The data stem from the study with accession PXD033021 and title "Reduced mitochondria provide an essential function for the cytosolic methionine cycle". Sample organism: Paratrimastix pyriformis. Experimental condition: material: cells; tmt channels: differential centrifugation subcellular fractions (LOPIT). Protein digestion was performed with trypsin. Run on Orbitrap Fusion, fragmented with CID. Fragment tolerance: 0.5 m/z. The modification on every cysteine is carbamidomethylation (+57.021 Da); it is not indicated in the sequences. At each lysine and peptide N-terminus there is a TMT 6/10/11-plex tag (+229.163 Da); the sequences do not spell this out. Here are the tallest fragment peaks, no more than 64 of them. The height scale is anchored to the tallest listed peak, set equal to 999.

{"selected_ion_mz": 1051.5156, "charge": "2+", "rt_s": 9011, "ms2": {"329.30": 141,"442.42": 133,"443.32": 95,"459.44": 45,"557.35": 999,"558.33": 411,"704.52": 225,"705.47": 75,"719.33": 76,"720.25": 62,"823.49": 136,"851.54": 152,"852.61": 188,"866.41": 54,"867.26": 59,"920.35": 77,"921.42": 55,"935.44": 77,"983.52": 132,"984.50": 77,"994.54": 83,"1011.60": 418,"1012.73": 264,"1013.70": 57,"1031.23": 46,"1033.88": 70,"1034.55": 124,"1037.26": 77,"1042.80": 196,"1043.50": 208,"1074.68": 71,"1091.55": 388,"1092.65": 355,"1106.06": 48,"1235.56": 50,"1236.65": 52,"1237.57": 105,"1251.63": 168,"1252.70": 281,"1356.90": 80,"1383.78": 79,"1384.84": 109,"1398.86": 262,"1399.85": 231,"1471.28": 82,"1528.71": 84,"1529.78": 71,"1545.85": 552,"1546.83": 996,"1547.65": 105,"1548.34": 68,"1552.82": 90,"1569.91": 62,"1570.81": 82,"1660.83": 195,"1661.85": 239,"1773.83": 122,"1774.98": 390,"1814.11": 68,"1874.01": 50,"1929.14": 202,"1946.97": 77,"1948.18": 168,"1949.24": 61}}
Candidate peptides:
* VLDFFCPQFSVNEDR	99%
Theoretical neutral mass: 2101.0142 Da; Intensity explained: 57%; Backbone bonds with an ion: 10 of 14; Protein match: SET domain-containing protein (PAPYR_6478, A0ABQ8UF85); Location: 57-71; Measured neutral mass: 2101.017 Da; Order not fixed by the main ion series: S10-V11, N12-R15
Assigned peaks: 719.33 (y6); 866.41 (y7); 994.54 (y8); 1091.55 (y9); 1251.63 (y10); 1398.86 (y11); 1545.85 (y12); 1660.83 (y13); 1773.83 (y14); 329.30 (b1); 442.42 (b2); 557.35 (b3); 704.52 (b4); 851.54 (b5); 1011.60 (b6); 1236.65 (b8); 1383.78 (b9); 1569.91 (b11); 1074.68 (y9-17); 1528.71 (y12-17); 1552.82 (b11-17); 823.49 (a5); 983.52 (a6); 1042.80 (prec-18^2+); 558.33 (b3 isotope); 705.47 (b4 isotope); 1012.73 (b6 isotope); 1399.85 (y11 isotope); 1529.78 (y12-17 isotope); 1661.85 (y13 isotope)